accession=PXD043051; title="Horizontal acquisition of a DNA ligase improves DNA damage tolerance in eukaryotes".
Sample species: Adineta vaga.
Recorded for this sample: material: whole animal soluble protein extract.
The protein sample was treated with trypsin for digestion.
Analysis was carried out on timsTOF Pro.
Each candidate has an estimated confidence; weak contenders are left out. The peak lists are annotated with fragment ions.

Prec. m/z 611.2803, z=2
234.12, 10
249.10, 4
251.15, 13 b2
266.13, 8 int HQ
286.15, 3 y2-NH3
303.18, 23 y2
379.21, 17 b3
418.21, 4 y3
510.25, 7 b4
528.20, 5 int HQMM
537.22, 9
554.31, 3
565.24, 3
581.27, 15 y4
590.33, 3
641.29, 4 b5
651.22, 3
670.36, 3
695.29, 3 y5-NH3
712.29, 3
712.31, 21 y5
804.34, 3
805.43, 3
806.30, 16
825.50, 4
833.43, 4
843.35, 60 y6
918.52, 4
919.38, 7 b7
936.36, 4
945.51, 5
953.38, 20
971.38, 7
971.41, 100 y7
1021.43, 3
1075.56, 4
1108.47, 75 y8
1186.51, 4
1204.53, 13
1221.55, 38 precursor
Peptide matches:
* IHQMMYDQR | 0.99
Formula: C51H80N16O15S2
Precursor error: +2.5 ppm
Matched intensity: 75%
Bonds covered: 7 of 8
Neutral mass: 1220.546 Da
Stretches of unproven order: Q8-R9